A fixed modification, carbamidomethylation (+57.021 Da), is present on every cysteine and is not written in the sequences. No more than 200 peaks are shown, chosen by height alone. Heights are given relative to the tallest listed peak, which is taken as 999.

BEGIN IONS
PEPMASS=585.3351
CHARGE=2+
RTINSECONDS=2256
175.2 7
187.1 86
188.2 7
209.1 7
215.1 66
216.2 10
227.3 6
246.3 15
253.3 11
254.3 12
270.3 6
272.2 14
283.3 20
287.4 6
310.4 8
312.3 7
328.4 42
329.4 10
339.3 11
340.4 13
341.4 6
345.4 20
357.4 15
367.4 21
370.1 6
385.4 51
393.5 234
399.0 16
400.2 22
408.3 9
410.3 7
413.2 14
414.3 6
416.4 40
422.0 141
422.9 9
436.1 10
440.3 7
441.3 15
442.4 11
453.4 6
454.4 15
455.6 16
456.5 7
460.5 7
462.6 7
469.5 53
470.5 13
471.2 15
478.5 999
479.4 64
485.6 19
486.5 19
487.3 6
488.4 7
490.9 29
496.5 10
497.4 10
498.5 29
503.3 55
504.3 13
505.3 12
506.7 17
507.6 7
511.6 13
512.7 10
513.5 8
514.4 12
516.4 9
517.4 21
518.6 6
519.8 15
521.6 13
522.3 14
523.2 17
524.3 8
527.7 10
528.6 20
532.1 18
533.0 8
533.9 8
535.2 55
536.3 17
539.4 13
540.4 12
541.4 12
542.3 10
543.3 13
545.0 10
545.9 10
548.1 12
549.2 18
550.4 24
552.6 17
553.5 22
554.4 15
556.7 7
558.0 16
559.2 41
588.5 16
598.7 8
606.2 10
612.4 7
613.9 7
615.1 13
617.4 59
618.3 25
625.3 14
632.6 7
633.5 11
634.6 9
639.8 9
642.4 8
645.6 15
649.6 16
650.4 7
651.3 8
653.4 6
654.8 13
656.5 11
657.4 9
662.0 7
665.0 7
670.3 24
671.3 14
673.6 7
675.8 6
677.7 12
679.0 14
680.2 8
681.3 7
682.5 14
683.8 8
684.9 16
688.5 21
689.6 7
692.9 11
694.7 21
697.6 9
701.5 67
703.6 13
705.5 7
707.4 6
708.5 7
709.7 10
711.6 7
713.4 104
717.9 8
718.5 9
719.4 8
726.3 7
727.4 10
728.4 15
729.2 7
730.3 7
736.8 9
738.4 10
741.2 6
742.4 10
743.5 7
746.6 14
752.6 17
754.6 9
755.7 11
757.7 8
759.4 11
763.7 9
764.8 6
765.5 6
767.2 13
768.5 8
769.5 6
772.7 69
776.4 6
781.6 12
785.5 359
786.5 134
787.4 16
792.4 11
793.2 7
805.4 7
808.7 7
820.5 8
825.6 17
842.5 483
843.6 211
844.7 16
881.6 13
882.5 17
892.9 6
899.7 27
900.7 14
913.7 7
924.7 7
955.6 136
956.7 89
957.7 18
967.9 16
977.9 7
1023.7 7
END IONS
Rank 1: TLLGPANSAVAR, firm, 99%
Formula: C50H88N16O16; Monoisotopic mass: 1168.6564 Da; Precursor mass error: -0.7 ppm; Matched intensity: 59%; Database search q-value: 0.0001; Protein: Nucleoside diphosphate kinase homolog 7 (NME7, A0A8V0XQQ4); Taxon: Gallus gallus; Precursor neutral mass: 1168.656 Da; Residues the ladder does not order: T1-L2, V10-R12
Peak assignments: y3 at 345.4, y4 at 416.4, y5 at 503.3, y6 at 617.4, y7 at 688.5, y8 at 785.5, y8²⁺ at 393.5, y9 at 842.5, y9²⁺ at 422.0, y10 at 955.6, y10²⁺ at 478.5, b2 at 215.1, b3 at 328.4, b4 at 385.4, b6 at 553.5, y7-H2O at 670.3, b4-H2O at 367.4, a2 at 187.1, y5 isotope at 504.3, y6 isotope at 618.3, y7 isotope at 689.6, y8 isotope at 786.5, y9 isotope at 843.6, y10 isotope at 956.7

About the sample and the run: The sample was prepared from Gallus gallus. The sample: material: spermatozoa. Peptides were generated by digestion with trypsin. Which instrument? LTQ Orbitrap Velos. Expect fragment mass errors of up to 0.5 m/z.